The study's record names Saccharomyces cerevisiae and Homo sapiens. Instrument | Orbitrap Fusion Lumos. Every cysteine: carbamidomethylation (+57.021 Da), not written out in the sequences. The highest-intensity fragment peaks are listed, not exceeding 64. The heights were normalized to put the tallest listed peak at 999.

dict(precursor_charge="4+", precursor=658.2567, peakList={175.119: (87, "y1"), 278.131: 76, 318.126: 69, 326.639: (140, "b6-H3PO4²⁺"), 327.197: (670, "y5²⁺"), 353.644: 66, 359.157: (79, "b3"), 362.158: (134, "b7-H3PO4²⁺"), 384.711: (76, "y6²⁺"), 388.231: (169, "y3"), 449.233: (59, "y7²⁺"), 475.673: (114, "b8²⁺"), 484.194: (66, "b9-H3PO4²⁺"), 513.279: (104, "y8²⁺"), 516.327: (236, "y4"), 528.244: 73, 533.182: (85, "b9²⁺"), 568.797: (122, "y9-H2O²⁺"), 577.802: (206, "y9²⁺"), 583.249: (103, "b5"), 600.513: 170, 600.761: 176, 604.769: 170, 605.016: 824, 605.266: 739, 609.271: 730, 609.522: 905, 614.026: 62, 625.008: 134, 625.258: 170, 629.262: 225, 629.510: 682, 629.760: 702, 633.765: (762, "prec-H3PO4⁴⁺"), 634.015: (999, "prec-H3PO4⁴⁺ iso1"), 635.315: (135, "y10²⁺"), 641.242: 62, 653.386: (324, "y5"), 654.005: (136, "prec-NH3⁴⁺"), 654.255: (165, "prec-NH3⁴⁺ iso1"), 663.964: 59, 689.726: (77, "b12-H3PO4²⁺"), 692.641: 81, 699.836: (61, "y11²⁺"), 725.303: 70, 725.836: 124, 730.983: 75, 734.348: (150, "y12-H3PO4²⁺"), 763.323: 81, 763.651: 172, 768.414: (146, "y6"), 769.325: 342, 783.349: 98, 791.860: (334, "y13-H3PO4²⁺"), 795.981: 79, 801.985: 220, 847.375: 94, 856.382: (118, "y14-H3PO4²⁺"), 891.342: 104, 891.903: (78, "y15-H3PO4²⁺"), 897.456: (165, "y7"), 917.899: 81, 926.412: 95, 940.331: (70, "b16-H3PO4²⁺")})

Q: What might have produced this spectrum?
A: KDDSHS(+79.97)AEDS(+79.97)EDEKEDHKNVR
P(correct): 85%
Also possible: KDDS(+79.97)HSAEDS(+79.97)EDEKEDHKNVR 15%
Same sequence; the site is what is uncertain.

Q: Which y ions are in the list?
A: y1, y3, y4, y5, y6, y7, y8, y9, y10 and y11.

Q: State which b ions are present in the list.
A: b3, b5, b8 and b9.

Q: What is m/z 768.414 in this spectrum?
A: The peak at m/z 768.414 is y6: the last 6 residues (DHKNVR), charge 1+.